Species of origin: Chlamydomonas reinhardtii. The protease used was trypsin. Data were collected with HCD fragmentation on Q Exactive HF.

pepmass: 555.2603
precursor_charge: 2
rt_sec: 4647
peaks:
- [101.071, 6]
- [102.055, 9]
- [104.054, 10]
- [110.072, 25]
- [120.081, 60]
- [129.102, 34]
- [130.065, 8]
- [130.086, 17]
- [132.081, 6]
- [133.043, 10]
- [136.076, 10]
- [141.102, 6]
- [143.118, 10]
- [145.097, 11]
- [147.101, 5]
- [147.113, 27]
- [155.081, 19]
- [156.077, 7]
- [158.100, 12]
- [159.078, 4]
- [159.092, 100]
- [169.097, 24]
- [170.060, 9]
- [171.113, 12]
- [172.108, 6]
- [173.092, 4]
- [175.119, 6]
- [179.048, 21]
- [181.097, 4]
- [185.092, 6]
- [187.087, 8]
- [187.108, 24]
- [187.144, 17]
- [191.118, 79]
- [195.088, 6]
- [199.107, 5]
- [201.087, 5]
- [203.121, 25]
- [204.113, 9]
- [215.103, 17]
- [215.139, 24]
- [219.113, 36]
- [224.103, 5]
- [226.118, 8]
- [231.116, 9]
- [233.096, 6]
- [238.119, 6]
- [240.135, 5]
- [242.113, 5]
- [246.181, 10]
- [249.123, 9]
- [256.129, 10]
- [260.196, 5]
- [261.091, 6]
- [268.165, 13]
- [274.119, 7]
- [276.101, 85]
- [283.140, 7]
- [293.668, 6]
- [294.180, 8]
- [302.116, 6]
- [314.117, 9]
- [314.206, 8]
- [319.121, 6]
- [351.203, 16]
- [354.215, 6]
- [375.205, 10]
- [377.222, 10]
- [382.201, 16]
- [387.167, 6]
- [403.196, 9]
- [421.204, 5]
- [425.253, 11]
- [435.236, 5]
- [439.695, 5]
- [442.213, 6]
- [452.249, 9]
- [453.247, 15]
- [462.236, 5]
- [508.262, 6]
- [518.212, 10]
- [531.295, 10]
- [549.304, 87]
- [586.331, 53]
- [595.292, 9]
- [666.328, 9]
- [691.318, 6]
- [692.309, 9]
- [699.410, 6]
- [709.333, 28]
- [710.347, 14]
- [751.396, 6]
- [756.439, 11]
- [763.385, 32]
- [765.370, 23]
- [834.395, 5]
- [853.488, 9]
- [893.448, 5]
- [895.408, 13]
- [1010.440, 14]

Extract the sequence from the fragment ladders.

Charge 2+ and m/z 555.2603 put the neutral mass of the precursor at 1108.506 Da.

y-ion series, C-terminus onward, starting at 19.018 (water plus a proton):
y1 147.113: +128.095 = K
y2 294.180: +147.067 = F
y3 351.203: +57.023 = G
y4 452.249: +101.046 = T
y5 549.304: +97.055 = P
y6 709.333: +160.029 = C(+57.02)
y7 895.408: +186.075 = W
y8 1010.440: +115.032 = D
Whole peptide (MH+) minus the last y ion: 99.07 = V

The assignment is VDWC(cam)PTGFK, and calculation gives its mass as 1108.501 Da.

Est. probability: 99%
Assigned peaks:
  159.092 Imm-W
  549.304 y5
  120.081 Imm-F
  129.102 y1-18
  709.333 y6
  147.113 y1
  187.108 a2
  130.086 y1-17
  215.103 b2
  351.203 y3
  1010.440 y8
  895.408 y7
  256.129 PTG internal
  133.043 Imm-C(cam)
  531.295 y5-18
  403.196 PTGF internal
  452.249 y4
  692.309 y6-17
  294.180 y2
  238.119 PTG-18 internal
  691.318 y6-18
  439.695 y7-17^2